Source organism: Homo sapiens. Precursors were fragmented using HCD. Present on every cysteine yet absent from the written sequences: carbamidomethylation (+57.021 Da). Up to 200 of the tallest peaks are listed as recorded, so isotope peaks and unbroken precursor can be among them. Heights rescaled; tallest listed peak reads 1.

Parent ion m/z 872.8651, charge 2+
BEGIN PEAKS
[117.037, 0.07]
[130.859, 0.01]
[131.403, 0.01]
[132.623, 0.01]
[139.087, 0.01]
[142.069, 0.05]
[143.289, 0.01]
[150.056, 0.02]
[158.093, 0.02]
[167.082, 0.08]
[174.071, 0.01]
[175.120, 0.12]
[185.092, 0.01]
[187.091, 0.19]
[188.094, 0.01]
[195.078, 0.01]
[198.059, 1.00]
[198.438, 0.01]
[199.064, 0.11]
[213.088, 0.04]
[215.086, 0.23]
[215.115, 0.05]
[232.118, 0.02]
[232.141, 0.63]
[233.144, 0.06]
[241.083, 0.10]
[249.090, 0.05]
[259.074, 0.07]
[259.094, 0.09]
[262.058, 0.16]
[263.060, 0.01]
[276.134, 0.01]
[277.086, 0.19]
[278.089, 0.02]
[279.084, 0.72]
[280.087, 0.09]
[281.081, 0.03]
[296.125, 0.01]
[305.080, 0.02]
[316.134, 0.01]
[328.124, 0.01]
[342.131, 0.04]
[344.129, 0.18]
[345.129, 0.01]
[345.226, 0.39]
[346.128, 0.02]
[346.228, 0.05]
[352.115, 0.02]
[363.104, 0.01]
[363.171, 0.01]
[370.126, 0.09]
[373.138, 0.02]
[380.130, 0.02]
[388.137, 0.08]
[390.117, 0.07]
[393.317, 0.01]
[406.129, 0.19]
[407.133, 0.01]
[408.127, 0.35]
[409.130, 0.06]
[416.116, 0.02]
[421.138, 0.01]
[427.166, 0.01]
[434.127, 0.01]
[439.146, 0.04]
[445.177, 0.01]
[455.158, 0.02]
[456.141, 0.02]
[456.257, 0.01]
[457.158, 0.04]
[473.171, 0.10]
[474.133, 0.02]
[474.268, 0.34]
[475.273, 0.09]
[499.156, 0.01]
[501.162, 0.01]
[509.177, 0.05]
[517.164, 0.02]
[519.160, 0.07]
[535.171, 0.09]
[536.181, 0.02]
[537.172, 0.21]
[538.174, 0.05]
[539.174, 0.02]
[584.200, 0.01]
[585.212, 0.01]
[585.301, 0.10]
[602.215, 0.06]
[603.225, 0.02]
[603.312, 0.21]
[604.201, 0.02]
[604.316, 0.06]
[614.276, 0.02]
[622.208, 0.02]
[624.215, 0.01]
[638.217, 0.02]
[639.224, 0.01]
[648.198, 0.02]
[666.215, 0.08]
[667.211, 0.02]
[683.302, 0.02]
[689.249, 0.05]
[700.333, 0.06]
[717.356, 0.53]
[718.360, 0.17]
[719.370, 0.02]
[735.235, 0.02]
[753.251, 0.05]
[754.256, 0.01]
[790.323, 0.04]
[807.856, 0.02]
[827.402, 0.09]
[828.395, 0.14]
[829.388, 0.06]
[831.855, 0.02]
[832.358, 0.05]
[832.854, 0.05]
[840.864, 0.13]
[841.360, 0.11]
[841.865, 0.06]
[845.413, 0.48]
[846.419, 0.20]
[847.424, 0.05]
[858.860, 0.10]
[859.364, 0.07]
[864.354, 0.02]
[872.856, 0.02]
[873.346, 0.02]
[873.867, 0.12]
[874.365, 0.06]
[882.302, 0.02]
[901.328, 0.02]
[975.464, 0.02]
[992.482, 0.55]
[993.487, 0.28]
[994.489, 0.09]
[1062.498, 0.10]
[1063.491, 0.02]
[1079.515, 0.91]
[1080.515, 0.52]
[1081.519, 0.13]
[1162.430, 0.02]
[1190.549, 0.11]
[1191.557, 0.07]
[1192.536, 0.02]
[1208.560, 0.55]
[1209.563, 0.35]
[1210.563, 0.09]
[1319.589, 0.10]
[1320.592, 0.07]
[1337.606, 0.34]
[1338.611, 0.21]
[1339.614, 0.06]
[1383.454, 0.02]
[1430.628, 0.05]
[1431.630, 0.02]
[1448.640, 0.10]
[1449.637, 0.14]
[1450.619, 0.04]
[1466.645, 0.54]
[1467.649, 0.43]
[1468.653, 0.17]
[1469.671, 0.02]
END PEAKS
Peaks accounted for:
* 158.093 = y1-NH3
* 175.120 = y1
* 215.086 = b2-CH4SO
* 215.115 = y2-NH3
* 232.141 = y2
* 233.144 = y2+i
* 241.083 = EE-H2O internal
* 249.090 = M(ox)E-CO internal
* 259.074 = M(ox)E-H2O internal
* 259.094 = EE internal
* 276.134 = FQ internal
* 277.086 = M(ox)E internal
* 278.089 = M(ox)E internal+i
* 279.084 = b2
* 280.087 = b2+i
* 344.129 = b3-CH4SO
* 345.129 = b3-CH4SO+i
* 345.226 = y3
* 346.128 = EES internal
* 346.228 = y3+i
* 370.126 = EEE-H2O internal
* 373.138 = NEE internal
* 380.130 = a3
* 388.137 = EEE internal
* 390.117 = b3-H2O
* 406.129 = M(ox)EE internal
* 407.133 = M(ox)EE internal+i
* 408.127 = b3
* 409.130 = b3+i
* 456.257 = y4-H2O
* 473.171 = b4-CH4SO
* 474.268 = y4
* 475.273 = y4+i
* 509.177 = a4
* 519.160 = b4-H2O
* 535.171 = M(ox)EEE internal
* 537.172 = b4
* 538.174 = b4+i
* 539.174 = b4+2i
* 585.301 = y5-H2O
* 602.215 = b5-CH4SO
* 603.312 = y5
* 604.316 = y5+i
* 638.217 = a5
* 639.224 = a5+i
* 648.198 = b5-H2O
* 666.215 = b5
* 689.249 = b6-CH4SO
* 700.333 = y6-NH3
* 717.356 = y6
* 718.360 = y6+i
* 719.370 = y6+2i
* 735.235 = b6-H2O
* 753.251 = b6
* 754.256 = b6+i
* 827.402 = y7-H2O
* 828.395 = y7-NH3
* 840.864 = prec-CH4SO(2+)
* 841.360 = prec-CH4SO(2+)+i
* 841.865 = prec-CH4SO(2+)+2i
* 845.413 = y7
* 846.419 = y7+i
* 847.424 = y7+2i
* 864.354 = prec-NH3(2+)
* 882.302 = b7-H2O
* 975.464 = y8-NH3
* 992.482 = y8
* 993.487 = y8+i
* 994.489 = y8+2i
* 1062.498 = y9-NH3
* 1079.515 = y9
* 1080.515 = y9+i
* 1081.519 = y9+2i
* 1190.549 = y10-H2O
* 1191.557 = y10-H2O+i
* 1208.560 = y10
* 1209.563 = y10+i
* 1210.563 = y10+2i
* 1319.589 = y11-H2O
* 1320.592 = y11-H2O+i
* 1337.606 = y11
* 1338.611 = y11+i
* 1339.614 = y11+2i
* 1448.640 = y12-H2O
* 1449.637 = y12-H2O+i
* 1466.645 = y12
* 1467.649 = y12+i
* 1468.653 = y12+2i
Call: MM(ox)EEESFQNEEIGR
Certainty: leaning, 80%
Alternatives: M(ox)MEEESFQNEEIGR - doubtful, 20%
The fragments leave the site open.
From protein: Spermatogenesis-associated protein 20 (SPATA20, Q8TB22) | Location: 115-128 | Protein's organism: Homo sapiens